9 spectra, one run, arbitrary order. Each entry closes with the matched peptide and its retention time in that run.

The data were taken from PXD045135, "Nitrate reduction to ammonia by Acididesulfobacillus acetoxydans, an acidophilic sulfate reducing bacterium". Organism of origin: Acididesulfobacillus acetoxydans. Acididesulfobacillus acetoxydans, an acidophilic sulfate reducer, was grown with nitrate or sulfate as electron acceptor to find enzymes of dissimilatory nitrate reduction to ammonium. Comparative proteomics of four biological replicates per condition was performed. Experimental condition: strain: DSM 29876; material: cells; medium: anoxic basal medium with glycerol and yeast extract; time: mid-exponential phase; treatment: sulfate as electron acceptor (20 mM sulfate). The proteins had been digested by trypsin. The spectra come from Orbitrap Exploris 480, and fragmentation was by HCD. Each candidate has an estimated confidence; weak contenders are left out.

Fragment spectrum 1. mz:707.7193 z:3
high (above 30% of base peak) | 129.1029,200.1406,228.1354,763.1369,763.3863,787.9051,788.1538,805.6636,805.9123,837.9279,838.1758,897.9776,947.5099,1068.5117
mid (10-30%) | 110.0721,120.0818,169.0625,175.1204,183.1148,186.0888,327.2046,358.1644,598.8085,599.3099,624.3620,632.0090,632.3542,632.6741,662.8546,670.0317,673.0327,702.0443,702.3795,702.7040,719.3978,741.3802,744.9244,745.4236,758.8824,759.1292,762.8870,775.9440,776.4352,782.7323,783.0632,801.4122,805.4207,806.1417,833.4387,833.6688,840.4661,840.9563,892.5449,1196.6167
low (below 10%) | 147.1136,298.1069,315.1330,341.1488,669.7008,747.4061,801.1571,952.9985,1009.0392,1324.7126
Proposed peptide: NLVDELIKKGEEEHQALR
Posterior probability: 0.99
Ion assignments: 110.0721: H immonium | 175.1204: y1 | 200.1406: a2 | 228.1354: b2 | 327.2046: b3 | 358.1644: int(DEL) | 598.8085: y10²⁺ | 599.3099: y10²⁺+i | 624.3620: y5 | 632.0090: y16³⁺ | 662.8546: y11²⁺ | 669.7008: y17³⁺ | 670.0317: y17³⁺+i | 702.0443: prec-NH3³⁺ | 702.3795: prec-NH3³⁺+i | 719.3978: y12²⁺ | 775.9440: y13²⁺ | 840.4661: y14²⁺ | 897.9776: y15²⁺ | 947.5099: y16²⁺ | 1068.5117: y9 | 1196.6167: y10 | 1324.7126: y11
tR = 35.7 min

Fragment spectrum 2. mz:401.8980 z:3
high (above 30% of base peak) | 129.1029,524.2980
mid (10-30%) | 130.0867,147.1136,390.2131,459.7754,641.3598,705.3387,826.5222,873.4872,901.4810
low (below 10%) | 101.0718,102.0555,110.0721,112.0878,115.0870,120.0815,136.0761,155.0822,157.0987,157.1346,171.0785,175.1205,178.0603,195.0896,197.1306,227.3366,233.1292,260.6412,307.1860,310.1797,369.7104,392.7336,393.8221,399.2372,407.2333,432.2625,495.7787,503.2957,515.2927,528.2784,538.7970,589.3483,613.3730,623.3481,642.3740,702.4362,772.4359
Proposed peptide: GVEIRELPYK
Posterior probability: 0.98
Ion assignments: 102.0555: E immonium | 112.0878: R-NH3 immonium | 129.1029: a2 | 130.0867: y1-NH3 | 136.0761: Y immonium | 147.1136: y1 | 157.0987: b2 | 310.1797: y2 | 390.2131: y3-NH3 | 399.2372: b7²⁺ | 407.2333: y3 | 459.7754: y7²⁺ | 503.2957: y4-NH3 | 515.2927: y8-H2O²⁺ | 524.2980: y8²⁺
tR = 18.6 min

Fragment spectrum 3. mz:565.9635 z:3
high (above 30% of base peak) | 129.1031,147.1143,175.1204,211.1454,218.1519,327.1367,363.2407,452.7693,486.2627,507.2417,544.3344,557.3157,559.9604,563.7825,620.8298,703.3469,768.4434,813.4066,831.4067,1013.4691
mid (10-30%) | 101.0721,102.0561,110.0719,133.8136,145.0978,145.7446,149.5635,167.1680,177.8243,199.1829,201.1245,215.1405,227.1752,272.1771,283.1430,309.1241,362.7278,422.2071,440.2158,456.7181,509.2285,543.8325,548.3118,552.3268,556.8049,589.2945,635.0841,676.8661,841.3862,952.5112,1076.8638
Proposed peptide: QGGTLLITADHGNAEAK
Posterior probability: 0.99
Ion assignments: 101.0721: a1 | 102.0561: E immonium | 110.0719: H immonium | 129.1031: y1-H2O | 147.1143: y1 | 201.1245: y2-NH3 | 218.1519: y2 | 327.1367: b4-NH3 | 440.2158: b5-NH3 | 456.7181: y9²⁺ | 507.2417: y10²⁺ | 552.3268: b6-H2O | 559.9604: prec-H2O³⁺ | 563.7825: y11²⁺ | 589.2945: y6 | 676.8661: y13²⁺ | 841.3862: y8 | 952.5112: b10-H2O | 1013.4691: y10
tR = 14.8 min

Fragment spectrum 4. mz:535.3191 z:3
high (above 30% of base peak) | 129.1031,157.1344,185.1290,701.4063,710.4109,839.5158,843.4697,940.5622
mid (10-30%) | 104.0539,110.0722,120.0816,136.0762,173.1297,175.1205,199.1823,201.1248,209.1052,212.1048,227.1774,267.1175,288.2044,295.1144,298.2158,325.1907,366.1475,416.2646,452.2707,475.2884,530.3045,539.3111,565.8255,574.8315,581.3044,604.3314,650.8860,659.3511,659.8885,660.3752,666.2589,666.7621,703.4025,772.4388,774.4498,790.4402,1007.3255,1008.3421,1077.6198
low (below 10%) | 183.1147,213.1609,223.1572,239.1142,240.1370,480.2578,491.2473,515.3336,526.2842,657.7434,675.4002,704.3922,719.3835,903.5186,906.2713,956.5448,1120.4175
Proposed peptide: AITGIAHTPNIVQLR
Posterior probability: 0.99
Ion assignments: 110.0722: H immonium | 157.1344: a2 | 175.1205: y1 | 185.1290: b2 | 209.1052: int(AH) | 212.1048: int(PN) | 213.1609: int(IV) | 239.1142: int(HT) | 288.2044: y2 | 325.1907: b4-H2O | 416.2646: y3 | 480.2578: b10-NH3²⁺ | 515.3336: y4 | 530.3045: y9-H2O²⁺ | 539.3111: y9²⁺ | 565.8255: y10-H2O²⁺ | 574.8315: y10²⁺ | 650.8860: y12-H2O²⁺ | 659.8885: y12²⁺ | 701.4063: y13-H2O²⁺ | 710.4109: y13²⁺ | 839.5158: y7 | 940.5622: y8 | 1077.6198: y9
Probably mixed in: MYAVIETGGK (2+, m/z 534.78): 295.1144: b2 | 366.1475: b3 | 491.2473: y5 | 604.3314: y6 | 703.4025: y7
tR = 24.1 min

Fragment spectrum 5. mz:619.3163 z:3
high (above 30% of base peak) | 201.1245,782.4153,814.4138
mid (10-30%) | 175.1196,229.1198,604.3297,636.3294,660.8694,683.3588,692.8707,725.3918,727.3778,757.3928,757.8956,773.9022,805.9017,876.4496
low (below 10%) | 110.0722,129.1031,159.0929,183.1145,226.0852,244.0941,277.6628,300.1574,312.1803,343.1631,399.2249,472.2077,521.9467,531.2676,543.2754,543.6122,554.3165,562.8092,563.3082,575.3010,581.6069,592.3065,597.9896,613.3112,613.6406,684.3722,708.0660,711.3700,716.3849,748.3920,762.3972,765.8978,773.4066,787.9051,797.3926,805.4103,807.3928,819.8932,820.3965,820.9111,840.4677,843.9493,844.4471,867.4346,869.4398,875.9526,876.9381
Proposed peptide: DLNELM(+15.99)RVWENKHR
Posterior probability: 0.99
Ion assignments: 110.0722: H immonium | 159.0929: W immonium | 175.1196: y1 | 201.1245: a2 | 226.0852: int(NE-H2O) | 229.1198: b2 | 244.0941: int(NE) | 277.6628: y4²⁺ | 312.1803: y2 | 343.1631: b3 | 472.2077: b4 | 543.2754: y12³⁺ | 543.6122: y12³⁺+i | 554.3165: y4 | 562.8092: y8²⁺ | 563.3082: y8²⁺+i | 604.3297: y9-CH4SO²⁺ | 613.3112: prec-H2O³⁺ | 613.6406: prec-NH3³⁺ | 636.3294: y9²⁺ | 660.8694: y10-CH4SO²⁺ | 683.3588: y5 | 692.8707: y10²⁺ | 725.3918: y11-CH4SO²⁺ | 748.3920: y11-H2O²⁺ | 757.3928: y11²⁺ | 757.8956: y11²⁺+i | 782.4153: y12-CH4SO²⁺ | 805.4103: y12-H2O²⁺ | 805.9017: y12-NH3²⁺ | 814.4138: y12²⁺ | 869.4398: y6
tR = 25.4 min

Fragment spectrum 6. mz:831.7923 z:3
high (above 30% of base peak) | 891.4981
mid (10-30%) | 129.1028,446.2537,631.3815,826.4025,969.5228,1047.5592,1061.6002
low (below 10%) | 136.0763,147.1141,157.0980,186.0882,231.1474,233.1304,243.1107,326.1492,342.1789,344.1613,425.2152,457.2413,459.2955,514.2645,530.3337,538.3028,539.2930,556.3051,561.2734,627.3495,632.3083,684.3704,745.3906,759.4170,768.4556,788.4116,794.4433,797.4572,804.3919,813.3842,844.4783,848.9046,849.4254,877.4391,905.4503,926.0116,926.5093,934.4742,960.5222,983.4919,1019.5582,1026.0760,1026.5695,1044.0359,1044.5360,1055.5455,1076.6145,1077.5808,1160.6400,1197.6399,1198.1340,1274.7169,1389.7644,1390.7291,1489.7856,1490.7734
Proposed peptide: VGGQTISYGLKDGGVGIPYTAQAIK
Posterior probability: 0.99
Ion assignments: 129.1028: a2 | 136.0763: Y immonium | 147.1141: y1 | 157.0980: b2 | 186.0882: int(GQ) | 243.1107: int(GGQ) | 342.1789: b4 | 344.1613: int(GGQT) | 425.2152: b5-H2O | 446.2537: y8²⁺ | 459.2955: y4 | 530.3337: y5 | 538.3028: b6-H2O | 561.2734: int(PYTAQ) | 631.3815: y6 | 632.3083: int(PYTAQA) | 745.3906: b16²⁺ | 759.4170: y15²⁺ | 794.4433: y7 | 844.4783: y17²⁺ | 891.4981: y8 | 926.0116: y18²⁺ | 926.5093: y18²⁺+i | 960.5222: y19-H2O²⁺ | 969.5228: y19²⁺ | 1026.0760: y20²⁺ | 1026.5695: y20²⁺+i | 1061.6002: y10 | 1197.6399: y24²⁺ | 1198.1340: y24²⁺+i | 1274.7169: y13 | 1489.7856: b16
tR = 27.7 min

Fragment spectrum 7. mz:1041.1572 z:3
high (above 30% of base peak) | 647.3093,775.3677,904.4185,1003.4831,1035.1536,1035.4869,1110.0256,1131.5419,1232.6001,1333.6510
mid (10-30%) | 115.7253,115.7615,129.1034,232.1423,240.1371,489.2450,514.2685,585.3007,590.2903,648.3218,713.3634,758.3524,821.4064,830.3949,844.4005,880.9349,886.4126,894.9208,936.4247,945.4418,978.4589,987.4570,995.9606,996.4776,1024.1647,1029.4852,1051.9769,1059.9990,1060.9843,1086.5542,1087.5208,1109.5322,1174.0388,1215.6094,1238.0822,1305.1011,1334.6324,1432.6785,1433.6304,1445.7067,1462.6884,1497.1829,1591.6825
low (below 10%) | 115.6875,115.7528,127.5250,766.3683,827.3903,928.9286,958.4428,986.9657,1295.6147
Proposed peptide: KEAGQAQMNKGAGTSAEETTQVEQGTGAEGR
Posterior probability: 0.99
Ion assignments: 232.1423: y2 | 240.1371: b2-H2O | 489.2450: y5 | 514.2685: b5 | 585.3007: b6 | 590.2903: y6 | 647.3093: y7 | 713.3634: b7 | 758.3524: y8-NH3 | 775.3677: y8 | 821.4064: b17-H2O²⁺ | 827.3903: b8-NH3 | 830.3949: b17²⁺ | 844.4005: b8 | 886.4126: y9-H2O | 894.9208: b18²⁺ | 904.4185: y9 | 936.4247: b19-H2O²⁺ | 945.4418: b19²⁺ | 958.4428: b9 | 986.9657: b20-H2O²⁺ | 987.4570: b20-NH3²⁺ | 995.9606: b20²⁺ | 1003.4831: y10 | 1035.1536: prec-H2O³⁺ | 1035.4869: prec-NH3³⁺ | 1059.9990: b21²⁺ | 1086.5542: b10 | 1109.5322: b22²⁺ | 1110.0256: b22²⁺+i | 1131.5419: y11 | 1174.0388: b23²⁺ | 1232.6001: y12 | 1238.0822: b24²⁺ | 1295.6147: y26-H2O²⁺ | 1333.6510: y13 | 1432.6785: y29²⁺ | 1462.6884: y14 | 1497.1829: y30²⁺
tR = 10.3 min

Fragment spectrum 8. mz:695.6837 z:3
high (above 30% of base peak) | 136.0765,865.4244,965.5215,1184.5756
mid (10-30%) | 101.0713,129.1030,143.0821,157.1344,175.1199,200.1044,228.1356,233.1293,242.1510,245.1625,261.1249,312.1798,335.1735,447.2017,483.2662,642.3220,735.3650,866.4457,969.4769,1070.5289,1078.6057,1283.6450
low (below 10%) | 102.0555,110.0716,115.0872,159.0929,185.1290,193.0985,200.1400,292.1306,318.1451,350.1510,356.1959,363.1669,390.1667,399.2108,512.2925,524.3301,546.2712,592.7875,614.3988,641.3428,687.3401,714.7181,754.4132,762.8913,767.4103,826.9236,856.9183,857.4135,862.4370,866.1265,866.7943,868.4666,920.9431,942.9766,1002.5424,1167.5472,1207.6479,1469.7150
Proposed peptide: GGLQPYWVNTSDNELVHR
Posterior probability: 0.99
Ion assignments: 101.0713: Q immonium | 102.0555: E immonium | 110.0716: H immonium | 136.0765: Y immonium | 159.0929: W immonium | 175.1199: y1 | 200.1400: a3 | 228.1356: b3 | 312.1798: y2 | 356.1959: b4 | 447.2017: int(PYW) | 524.3301: y4 | 546.2712: int(PYWV) | 592.7875: y10²⁺ | 642.3220: y11²⁺ | 735.3650: y12²⁺ | 767.4103: y6 | 856.9183: y14-NH3²⁺ | 857.4135: y14-NH3²⁺+i | 865.4244: y14²⁺ | 920.9431: y15-NH3²⁺ | 969.4769: y8 | 1070.5289: y9 | 1167.5472: y10-NH3 | 1184.5756: y10 | 1283.6450: y11 | 1469.7150: y12
tR = 27.7 min

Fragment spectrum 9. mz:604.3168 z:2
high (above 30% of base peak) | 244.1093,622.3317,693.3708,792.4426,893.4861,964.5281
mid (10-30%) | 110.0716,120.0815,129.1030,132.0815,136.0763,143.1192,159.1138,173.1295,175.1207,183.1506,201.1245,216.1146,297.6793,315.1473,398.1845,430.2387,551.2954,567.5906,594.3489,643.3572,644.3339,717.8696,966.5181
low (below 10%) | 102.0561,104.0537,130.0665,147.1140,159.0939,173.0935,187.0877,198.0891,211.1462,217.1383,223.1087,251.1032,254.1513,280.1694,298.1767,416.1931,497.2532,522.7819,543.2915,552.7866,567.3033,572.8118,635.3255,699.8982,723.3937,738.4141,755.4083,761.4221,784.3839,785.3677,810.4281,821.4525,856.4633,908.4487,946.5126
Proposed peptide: GWATVAAFQTR
Posterior probability: 0.99
Ion assignments: 120.0815: F immonium | 159.0939: W immonium | 173.0935: int(AT) | 175.1207: y1 | 216.1146: a2 | 244.1093: b2 | 315.1473: b3 | 398.1845: b4-H2O | 416.1931: b4 | 497.2532: b5-H2O | 551.2954: y4 | 622.3317: y5 | 693.3708: y6 | 792.4426: y7 | 893.4861: y8 | 946.5126: y9-H2O | 964.5281: y9
Probably mixed in: LSPLSVSYMFPSHGSVEPGHRK (4+, m/z 603.81): 147.1140: y1 | 201.1245: b2 | 298.1767: b3 | 594.3489: y5 | 723.3937: y6 | 966.5181: y9
tR = 27.5 min